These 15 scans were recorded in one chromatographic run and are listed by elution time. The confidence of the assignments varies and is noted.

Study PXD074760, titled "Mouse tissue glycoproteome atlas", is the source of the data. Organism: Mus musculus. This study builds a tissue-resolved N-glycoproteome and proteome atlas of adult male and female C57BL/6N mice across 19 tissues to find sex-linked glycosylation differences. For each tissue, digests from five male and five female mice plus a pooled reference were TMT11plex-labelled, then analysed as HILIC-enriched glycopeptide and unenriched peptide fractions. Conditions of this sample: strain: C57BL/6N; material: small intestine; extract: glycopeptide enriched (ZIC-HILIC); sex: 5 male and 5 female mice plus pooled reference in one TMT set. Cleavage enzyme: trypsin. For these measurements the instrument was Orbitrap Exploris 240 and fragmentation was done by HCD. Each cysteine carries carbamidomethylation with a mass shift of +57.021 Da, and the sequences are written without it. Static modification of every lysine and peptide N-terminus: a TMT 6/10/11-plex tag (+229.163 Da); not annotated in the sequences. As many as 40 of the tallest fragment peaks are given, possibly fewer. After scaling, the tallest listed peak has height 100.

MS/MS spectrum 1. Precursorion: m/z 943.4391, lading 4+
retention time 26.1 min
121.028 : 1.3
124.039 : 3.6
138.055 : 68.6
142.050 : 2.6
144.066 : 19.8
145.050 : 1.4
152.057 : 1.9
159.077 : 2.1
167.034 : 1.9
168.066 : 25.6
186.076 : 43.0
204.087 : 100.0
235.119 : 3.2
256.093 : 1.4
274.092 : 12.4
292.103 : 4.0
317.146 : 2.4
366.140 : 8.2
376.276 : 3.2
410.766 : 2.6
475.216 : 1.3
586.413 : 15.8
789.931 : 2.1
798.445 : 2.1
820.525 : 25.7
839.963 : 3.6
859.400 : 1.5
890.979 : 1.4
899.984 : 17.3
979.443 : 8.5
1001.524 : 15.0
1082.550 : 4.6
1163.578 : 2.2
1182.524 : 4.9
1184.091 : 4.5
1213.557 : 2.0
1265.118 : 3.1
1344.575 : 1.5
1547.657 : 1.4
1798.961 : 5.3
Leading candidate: ENSTDPHPIK with an N-glycan of about 2175 Da, composition not settled
Match probability: 0.90
Ions assigned: 376.276 -> y1, 586.413 -> y3, 820.525 -> y5, 410.766 -> y5(2+), 138.055 -> HexNAc fragment oxonium, 144.066 -> HexNAc fragment oxonium, 168.066 -> HexNAc-2H2O oxonium, 186.076 -> HexNAc-H2O oxonium, 204.087 -> HexNAc oxonium, 366.140 -> HexHexNAc oxonium, 798.445 -> Y0(2+), 899.984 -> Y1(2+), 1001.524 -> Y2(2+), 1082.550 -> Y3(2+), 1163.578 -> Y4(2+), 1798.961 -> Y1, 235.119 -> internal PH

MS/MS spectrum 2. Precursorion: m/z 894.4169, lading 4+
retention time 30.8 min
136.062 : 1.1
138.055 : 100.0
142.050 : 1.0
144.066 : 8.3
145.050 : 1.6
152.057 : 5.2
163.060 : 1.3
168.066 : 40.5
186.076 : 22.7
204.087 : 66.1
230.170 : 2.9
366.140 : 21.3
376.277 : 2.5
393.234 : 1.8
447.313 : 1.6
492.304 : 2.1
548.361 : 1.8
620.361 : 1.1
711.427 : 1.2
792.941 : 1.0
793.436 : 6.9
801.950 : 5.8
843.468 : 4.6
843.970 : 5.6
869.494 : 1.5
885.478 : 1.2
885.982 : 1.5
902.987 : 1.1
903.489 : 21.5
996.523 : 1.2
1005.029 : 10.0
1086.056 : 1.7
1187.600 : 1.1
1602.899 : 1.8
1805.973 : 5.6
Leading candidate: YVQNGTYTAK with an N-glycan of about 1972 Da, composition not settled
Match probability: 0.90
Ions assigned: 376.277 -> y1, 447.313 -> y2, 548.361 -> y3, 711.427 -> y4, 869.494 -> y6, 393.234 -> b1, 492.304 -> b2, 620.361 -> b3, 138.055 -> HexNAc fragment oxonium, 144.066 -> HexNAc fragment oxonium, 168.066 -> HexNAc-2H2O oxonium, 186.076 -> HexNAc-H2O oxonium, 204.087 -> HexNAc oxonium, 366.140 -> HexHexNAc oxonium, 801.950 -> Y0(2+), 903.489 -> Y1(2+), 1005.029 -> Y2(2+), 1086.056 -> Y3(2+), 1602.899 -> Y0, 1805.973 -> Y1, 230.170 -> intact tag

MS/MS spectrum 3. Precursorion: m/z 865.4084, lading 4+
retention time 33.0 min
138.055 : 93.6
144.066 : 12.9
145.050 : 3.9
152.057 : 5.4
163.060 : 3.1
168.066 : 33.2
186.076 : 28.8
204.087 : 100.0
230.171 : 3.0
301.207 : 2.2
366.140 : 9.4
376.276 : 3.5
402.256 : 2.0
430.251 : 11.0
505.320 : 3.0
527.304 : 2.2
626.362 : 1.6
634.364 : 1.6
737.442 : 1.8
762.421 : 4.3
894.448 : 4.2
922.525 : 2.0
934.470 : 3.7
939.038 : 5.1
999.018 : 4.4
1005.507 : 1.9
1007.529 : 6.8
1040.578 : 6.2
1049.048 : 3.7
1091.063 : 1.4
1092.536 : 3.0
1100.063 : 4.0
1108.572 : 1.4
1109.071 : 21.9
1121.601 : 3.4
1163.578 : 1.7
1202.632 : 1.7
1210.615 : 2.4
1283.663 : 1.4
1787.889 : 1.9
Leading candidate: AEPPLNASAGDQEEK with an N-glycan of about 1445 Da, composition not settled
Match probability: 0.90
Ions assigned: 376.276 -> y1, 505.320 -> y2, 634.364 -> y3, 762.421 -> y4, 934.470 -> y6, 1005.507 -> y7, 1092.536 -> y8, 1163.578 -> y9, 301.207 -> b1, 430.251 -> b2, 527.304 -> b3, 737.442 -> b5, 922.525 -> b7, 402.256 -> a2, 138.055 -> HexNAc fragment oxonium, 144.066 -> HexNAc fragment oxonium, 168.066 -> HexNAc-2H2O oxonium, 186.076 -> HexNAc-H2O oxonium, 204.087 -> HexNAc oxonium, 366.140 -> HexHexNAc oxonium, 1007.529 -> Y0(2+), 1109.071 -> Y1(2+), 1210.615 -> Y2(2+), 230.171 -> intact tag

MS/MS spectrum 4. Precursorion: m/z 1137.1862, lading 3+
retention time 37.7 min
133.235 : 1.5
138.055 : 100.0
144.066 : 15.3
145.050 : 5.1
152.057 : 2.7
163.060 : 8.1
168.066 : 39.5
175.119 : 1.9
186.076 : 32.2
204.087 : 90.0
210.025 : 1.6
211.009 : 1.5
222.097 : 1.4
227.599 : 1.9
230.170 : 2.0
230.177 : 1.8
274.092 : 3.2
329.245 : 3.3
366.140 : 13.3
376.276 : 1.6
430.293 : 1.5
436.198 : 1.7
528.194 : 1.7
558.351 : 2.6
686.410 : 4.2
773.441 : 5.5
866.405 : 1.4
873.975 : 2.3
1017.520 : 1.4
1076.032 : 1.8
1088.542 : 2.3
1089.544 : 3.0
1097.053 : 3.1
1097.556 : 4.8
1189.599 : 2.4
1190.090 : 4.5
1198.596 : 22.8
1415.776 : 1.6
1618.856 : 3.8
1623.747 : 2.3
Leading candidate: VTQQSPTSMNQVNLTCR carrying about 1216 Da of N-glycan of unsettled composition
Match probability: 0.90
Ions assigned: 175.119 -> y1, 436.198 -> y3, 430.293 -> b2, 558.351 -> b3, 686.410 -> b4, 773.441 -> b5, 1189.599 -> b9, 138.055 -> HexNAc fragment oxonium, 144.066 -> HexNAc fragment oxonium, 168.066 -> HexNAc-2H2O oxonium, 186.076 -> HexNAc-H2O oxonium, 204.087 -> HexNAc oxonium, 366.140 -> HexHexNAc oxonium, 528.194 -> Hex2HexNAc oxonium, 1097.053 -> Y0(2+), 1198.596 -> Y1(2+), 230.170 -> intact tag, 1097.556 -> Y0(2+)+i

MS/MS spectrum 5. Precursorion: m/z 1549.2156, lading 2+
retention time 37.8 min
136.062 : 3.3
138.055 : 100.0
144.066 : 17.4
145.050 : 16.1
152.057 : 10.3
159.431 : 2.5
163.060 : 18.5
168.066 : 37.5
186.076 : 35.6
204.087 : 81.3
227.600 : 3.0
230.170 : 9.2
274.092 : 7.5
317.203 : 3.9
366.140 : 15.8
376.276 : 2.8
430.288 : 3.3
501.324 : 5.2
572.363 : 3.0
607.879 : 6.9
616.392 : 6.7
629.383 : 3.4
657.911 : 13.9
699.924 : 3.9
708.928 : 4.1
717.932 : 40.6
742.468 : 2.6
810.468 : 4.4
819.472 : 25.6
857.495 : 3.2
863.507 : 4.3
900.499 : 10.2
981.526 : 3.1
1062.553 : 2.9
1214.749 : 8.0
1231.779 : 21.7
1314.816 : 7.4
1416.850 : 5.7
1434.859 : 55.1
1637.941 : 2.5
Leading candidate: SLAAGLNK with an N-glycan of about 1865 Da, composition not settled, taking the precursor as the M+1 isotope peak
Match probability: 0.90
Ions assigned: 376.276 -> y1, 317.203 -> b1, 430.288 -> b2, 501.324 -> b3, 572.363 -> b4, 629.383 -> b5, 742.468 -> b6, 138.055 -> HexNAc fragment oxonium, 144.066 -> HexNAc fragment oxonium, 168.066 -> HexNAc-2H2O oxonium, 186.076 -> HexNAc-H2O oxonium, 204.087 -> HexNAc oxonium, 366.140 -> HexHexNAc oxonium, 616.392 -> Y0(2+), 717.932 -> Y1(2+), 819.472 -> Y2(2+), 900.499 -> Y3(2+), 981.526 -> Y4(2+), 1062.553 -> Y5(2+), 1231.779 -> Y0, 1434.859 -> Y1, 1637.941 -> Y2, 230.170 -> intact tag

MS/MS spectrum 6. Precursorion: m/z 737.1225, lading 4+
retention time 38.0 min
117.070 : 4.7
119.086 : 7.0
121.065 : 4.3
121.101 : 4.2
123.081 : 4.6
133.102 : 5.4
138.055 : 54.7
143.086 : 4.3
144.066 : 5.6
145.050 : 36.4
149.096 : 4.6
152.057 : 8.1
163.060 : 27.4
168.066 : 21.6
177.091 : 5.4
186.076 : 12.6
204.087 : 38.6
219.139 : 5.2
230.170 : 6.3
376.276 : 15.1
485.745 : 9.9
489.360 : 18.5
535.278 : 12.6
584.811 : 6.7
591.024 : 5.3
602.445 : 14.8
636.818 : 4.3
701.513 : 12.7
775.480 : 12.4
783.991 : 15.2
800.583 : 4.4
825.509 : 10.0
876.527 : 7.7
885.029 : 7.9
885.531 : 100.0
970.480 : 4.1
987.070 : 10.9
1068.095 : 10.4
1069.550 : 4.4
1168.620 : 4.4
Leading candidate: AN[+1378.4757]HSGAVVLLK
Match probability: 0.90
Theoretical neutral mass: 2944.4416 Da; Precursor mass error: +6.5 ppm; Backbone bonds with an ion: 5 of 10; Organism: Mus musculus
Ions assigned: 376.276 -> y1, 489.360 -> y2, 602.445 -> y3, 701.513 -> y4, 800.583 -> y5, 535.278 -> b3-NH3, 138.055 -> HexNAc fragment oxonium, 144.066 -> HexNAc fragment oxonium, 168.066 -> HexNAc-2H2O oxonium, 186.076 -> HexNAc-H2O oxonium, 204.087 -> HexNAc oxonium, 783.991 -> Y0(2+), 885.531 -> Y1(2+), 987.070 -> Y2(2+), 1068.095 -> Y3(2+), 230.170 -> intact tag

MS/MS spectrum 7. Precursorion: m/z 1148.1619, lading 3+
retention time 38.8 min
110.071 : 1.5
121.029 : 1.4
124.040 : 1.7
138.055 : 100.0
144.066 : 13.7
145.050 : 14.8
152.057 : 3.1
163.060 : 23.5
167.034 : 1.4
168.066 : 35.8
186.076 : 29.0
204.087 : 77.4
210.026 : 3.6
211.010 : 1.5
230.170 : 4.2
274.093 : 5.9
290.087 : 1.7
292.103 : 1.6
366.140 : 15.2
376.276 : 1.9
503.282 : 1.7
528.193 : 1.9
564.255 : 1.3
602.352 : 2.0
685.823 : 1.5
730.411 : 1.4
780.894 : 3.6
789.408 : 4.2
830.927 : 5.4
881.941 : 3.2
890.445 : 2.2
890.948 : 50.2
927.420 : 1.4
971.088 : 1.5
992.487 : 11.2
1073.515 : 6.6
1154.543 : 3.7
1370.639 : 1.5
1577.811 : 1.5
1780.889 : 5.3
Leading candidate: SWVQGNLTACGR carrying about 1865 Da of N-glycan of unsettled composition
Match probability: 0.90
Ions assigned: 564.255 -> y5, 503.282 -> b2, 602.352 -> b3, 730.411 -> b4, 138.055 -> HexNAc fragment oxonium, 144.066 -> HexNAc fragment oxonium, 168.066 -> HexNAc-2H2O oxonium, 186.076 -> HexNAc-H2O oxonium, 204.087 -> HexNAc oxonium, 366.140 -> HexHexNAc oxonium, 528.193 -> Hex2HexNAc oxonium, 789.408 -> Y0(2+), 890.948 -> Y1(2+), 992.487 -> Y2(2+), 1073.515 -> Y3(2+), 1154.543 -> Y4(2+), 1577.811 -> Y0, 1780.889 -> Y1, 230.170 -> intact tag

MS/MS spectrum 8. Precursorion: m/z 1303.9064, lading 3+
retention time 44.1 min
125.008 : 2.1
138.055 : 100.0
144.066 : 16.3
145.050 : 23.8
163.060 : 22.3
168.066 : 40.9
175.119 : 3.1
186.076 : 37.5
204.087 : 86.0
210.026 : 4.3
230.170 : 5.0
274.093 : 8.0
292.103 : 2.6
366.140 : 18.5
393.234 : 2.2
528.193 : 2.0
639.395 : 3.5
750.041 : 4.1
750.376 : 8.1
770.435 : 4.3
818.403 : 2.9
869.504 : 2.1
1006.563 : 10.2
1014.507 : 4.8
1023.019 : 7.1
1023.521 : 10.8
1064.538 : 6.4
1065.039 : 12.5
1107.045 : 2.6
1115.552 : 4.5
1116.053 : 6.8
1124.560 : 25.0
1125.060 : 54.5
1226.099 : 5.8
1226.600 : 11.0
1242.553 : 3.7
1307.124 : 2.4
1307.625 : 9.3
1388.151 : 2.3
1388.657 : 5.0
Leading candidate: YGNMTQDHVMHLLTR with an N-glycan of about 1865 Da, composition not settled
Match probability: 0.90
Ions assigned: 175.119 -> y1, 639.395 -> y5, 770.435 -> y6, 869.504 -> y7, 1006.563 -> y8, 393.234 -> b1, 138.055 -> HexNAc fragment oxonium, 144.066 -> HexNAc fragment oxonium, 168.066 -> HexNAc-2H2O oxonium, 186.076 -> HexNAc-H2O oxonium, 204.087 -> HexNAc oxonium, 366.140 -> HexHexNAc oxonium, 528.193 -> Hex2HexNAc oxonium, 750.041 -> Y1(3+), 1023.019 -> Y0(2+), 1124.560 -> Y1(2+), 1226.099 -> Y2(2+), 1307.124 -> Y3(2+), 1388.151 -> Y4(2+), 230.170 -> intact tag, 750.376 -> Y1(3+)+i, 1023.521 -> Y0(2+)+i, 1125.060 -> Y1(2+)+i, 1226.600 -> Y2(2+)+i, 1388.657 -> Y4(2+)+i

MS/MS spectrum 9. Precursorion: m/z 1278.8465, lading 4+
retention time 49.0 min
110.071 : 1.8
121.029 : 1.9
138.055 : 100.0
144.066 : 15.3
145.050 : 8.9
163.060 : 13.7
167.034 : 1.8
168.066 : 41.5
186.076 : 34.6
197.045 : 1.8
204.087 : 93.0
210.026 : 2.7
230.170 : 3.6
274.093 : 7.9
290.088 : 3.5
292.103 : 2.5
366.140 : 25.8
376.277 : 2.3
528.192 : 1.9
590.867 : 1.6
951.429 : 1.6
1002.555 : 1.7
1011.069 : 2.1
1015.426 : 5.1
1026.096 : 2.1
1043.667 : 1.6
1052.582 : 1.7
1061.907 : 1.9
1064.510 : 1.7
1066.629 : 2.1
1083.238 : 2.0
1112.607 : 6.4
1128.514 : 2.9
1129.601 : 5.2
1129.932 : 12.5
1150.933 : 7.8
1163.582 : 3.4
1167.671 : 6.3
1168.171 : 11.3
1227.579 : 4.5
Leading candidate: M[+15.9949]YSEGSDIVPQSNETALHYFKK with an N-glycan of about 1865 Da, composition not settled
Match probability: 0.90
Ions assigned: 376.277 -> y1, 1043.667 -> y4, 590.867 -> y5(2+), 1011.069 -> y13(2+), 1015.426 -> b7, 1128.514 -> b8, 1227.579 -> b9, 1002.555 -> y13-NH3(2+), 951.429 -> b7-CH4SO, 1064.510 -> b8-CH4SO, 1163.582 -> b9-CH4SO, 138.055 -> HexNAc fragment oxonium, 144.066 -> HexNAc fragment oxonium, 168.066 -> HexNAc-2H2O oxonium, 186.076 -> HexNAc-H2O oxonium, 204.087 -> HexNAc oxonium, 366.140 -> HexHexNAc oxonium, 528.192 -> Hex2HexNAc oxonium, 1083.238 -> Y0(3+), 1150.933 -> Y1(3+), 110.071 -> Imm-H, 230.170 -> intact tag

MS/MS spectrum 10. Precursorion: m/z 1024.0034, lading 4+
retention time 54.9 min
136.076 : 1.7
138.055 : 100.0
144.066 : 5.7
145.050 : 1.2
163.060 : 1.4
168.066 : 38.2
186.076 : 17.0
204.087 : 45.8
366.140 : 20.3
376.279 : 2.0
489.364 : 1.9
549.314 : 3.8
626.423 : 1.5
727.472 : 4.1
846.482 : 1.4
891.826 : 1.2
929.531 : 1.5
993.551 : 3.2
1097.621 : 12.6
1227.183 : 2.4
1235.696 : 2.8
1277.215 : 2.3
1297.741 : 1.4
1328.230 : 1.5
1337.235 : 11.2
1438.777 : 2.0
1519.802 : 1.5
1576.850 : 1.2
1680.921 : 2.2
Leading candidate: VNLSFPSAQSLPASDTHLK plus an N-glycan near 1623 Da; its composition is open
Match probability: 0.90
Ions assigned: 376.279 -> y1, 489.364 -> y2, 626.423 -> y3, 727.472 -> y4, 929.531 -> y6, 1097.621 -> y8, 549.314 -> y8(2+), 1297.741 -> y10, 1680.921 -> y14, 138.055 -> HexNAc fragment oxonium, 144.066 -> HexNAc fragment oxonium, 168.066 -> HexNAc-2H2O oxonium, 186.076 -> HexNAc-H2O oxonium, 204.087 -> HexNAc oxonium, 366.140 -> HexHexNAc oxonium, 891.826 -> Y1(3+), 1235.696 -> Y0(2+), 1337.235 -> Y1(2+), 1438.777 -> Y2(2+), 1519.802 -> Y3(2+)

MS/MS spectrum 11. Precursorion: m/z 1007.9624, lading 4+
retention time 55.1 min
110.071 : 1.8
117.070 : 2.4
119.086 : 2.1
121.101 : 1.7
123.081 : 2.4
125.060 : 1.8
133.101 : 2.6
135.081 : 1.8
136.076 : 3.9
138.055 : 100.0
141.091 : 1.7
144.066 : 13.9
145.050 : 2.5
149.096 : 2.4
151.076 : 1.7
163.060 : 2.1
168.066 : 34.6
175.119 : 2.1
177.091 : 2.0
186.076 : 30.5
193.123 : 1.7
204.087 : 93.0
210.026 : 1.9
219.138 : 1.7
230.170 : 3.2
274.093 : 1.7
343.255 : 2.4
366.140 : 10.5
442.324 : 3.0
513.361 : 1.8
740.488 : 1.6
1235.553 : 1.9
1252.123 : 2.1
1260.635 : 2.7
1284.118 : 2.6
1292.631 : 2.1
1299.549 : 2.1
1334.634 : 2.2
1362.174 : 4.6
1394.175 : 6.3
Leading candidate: IVANLSGCAAVNSETLM[+15.9949]CCLR with an N-glycan of about 1445 Da, composition not settled
Match probability: 0.90
Ions assigned: 175.119 -> y1, 1299.549 -> y10, 343.255 -> b1, 442.324 -> b2, 513.361 -> b3, 740.488 -> b5, 1235.553 -> y10-CH4SO, 138.055 -> HexNAc fragment oxonium, 144.066 -> HexNAc fragment oxonium, 168.066 -> HexNAc-2H2O oxonium, 186.076 -> HexNAc-H2O oxonium, 204.087 -> HexNAc oxonium, 366.140 -> HexHexNAc oxonium, 1292.631 -> Y0(2+), 1394.175 -> Y1(2+), 230.170 -> intact tag

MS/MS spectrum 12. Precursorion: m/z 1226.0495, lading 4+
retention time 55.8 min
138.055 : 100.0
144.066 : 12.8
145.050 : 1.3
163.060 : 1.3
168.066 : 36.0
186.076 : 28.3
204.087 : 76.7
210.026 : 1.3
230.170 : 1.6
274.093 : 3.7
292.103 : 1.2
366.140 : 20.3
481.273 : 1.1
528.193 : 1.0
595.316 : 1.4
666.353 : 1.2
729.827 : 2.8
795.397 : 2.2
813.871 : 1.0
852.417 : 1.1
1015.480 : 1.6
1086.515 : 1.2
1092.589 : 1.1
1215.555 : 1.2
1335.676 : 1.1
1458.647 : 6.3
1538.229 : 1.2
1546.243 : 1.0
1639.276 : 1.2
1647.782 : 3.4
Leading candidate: NHNAEGYAEQDPAFWGADSLLVNTSR, glycosylated (about 1810 Da of glycan, composition uncertain)
Match probability: 0.90
Ions assigned: 481.273 -> b2, 595.316 -> b3, 666.353 -> b4, 795.397 -> b5, 852.417 -> b6, 1015.480 -> b7, 1086.515 -> b8, 1215.555 -> b9, 1458.647 -> b11, 729.827 -> b11(2+), 813.871 -> b13(2+), 138.055 -> HexNAc fragment oxonium, 144.066 -> HexNAc fragment oxonium, 168.066 -> HexNAc-2H2O oxonium, 186.076 -> HexNAc-H2O oxonium, 204.087 -> HexNAc oxonium, 366.140 -> HexHexNAc oxonium, 528.193 -> Hex2HexNAc oxonium, 1546.243 -> Y0(2+), 1647.782 -> Y1(2+), 230.170 -> intact tag

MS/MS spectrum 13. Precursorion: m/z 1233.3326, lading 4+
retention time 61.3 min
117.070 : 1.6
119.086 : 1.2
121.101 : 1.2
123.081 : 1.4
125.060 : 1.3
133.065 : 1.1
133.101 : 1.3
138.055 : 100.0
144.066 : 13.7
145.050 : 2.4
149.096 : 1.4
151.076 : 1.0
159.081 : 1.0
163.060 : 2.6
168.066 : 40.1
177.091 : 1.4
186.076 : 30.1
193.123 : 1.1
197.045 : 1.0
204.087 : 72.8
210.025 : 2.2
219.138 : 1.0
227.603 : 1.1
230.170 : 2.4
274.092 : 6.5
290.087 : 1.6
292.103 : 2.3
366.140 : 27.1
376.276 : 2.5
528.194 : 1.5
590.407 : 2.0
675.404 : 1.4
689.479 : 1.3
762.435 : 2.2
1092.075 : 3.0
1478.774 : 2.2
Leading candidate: no reliable match

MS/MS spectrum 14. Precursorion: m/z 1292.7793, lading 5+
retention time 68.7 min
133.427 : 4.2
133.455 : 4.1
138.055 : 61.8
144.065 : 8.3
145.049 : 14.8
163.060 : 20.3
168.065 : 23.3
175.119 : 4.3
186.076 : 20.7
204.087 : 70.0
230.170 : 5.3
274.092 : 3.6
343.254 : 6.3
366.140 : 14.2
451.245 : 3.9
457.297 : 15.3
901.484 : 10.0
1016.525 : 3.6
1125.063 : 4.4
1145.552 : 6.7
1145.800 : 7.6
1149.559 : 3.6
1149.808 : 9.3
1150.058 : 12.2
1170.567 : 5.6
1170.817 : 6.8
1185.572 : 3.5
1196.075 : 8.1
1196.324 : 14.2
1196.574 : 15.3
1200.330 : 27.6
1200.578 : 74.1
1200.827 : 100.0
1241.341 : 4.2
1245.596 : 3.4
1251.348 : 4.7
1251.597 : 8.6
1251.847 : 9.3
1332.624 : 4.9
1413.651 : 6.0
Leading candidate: LNPPSYDNDMELKASDMN[+1864.6342]SSALISMMHQDVPWGMRR
Match probability: 0.90
Theoretical neutral mass: 6458.8283 Da; Precursor mass error: +4.9 ppm; Backbone bonds with an ion: 7 of 35; Organism: Mus musculus
Ions assigned: 175.119 -> y1, 451.245 -> y7(2+), 343.254 -> b1, 457.297 -> b2, 1016.525 -> b7, 1245.596 -> b9, 1125.063 -> b16(2+), 138.055 -> HexNAc fragment oxonium, 144.065 -> HexNAc fragment oxonium, 168.065 -> HexNAc-2H2O oxonium, 186.076 -> HexNAc-H2O oxonium, 204.087 -> HexNAc oxonium, 366.140 -> HexHexNAc oxonium, 1149.559 -> Y0(4+), 1200.330 -> Y1(4+), 230.170 -> intact tag, 1149.808 -> Y0(4+)+i, 1150.058 -> Y0(4+)+2i, 1200.578 -> Y1(4+)+i, 1200.827 -> Y1(4+)+2i

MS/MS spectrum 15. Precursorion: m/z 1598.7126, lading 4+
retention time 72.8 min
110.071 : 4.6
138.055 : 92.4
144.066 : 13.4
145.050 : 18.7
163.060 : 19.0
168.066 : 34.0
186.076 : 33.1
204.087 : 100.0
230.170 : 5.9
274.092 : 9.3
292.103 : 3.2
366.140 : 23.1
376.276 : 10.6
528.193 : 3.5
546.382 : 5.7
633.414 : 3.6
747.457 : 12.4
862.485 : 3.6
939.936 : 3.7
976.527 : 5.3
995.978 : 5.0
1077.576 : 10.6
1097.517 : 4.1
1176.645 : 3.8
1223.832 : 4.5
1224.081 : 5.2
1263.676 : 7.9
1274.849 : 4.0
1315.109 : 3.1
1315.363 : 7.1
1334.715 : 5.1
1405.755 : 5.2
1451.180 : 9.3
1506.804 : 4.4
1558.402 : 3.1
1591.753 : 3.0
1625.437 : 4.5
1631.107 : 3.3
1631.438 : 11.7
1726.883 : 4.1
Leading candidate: none found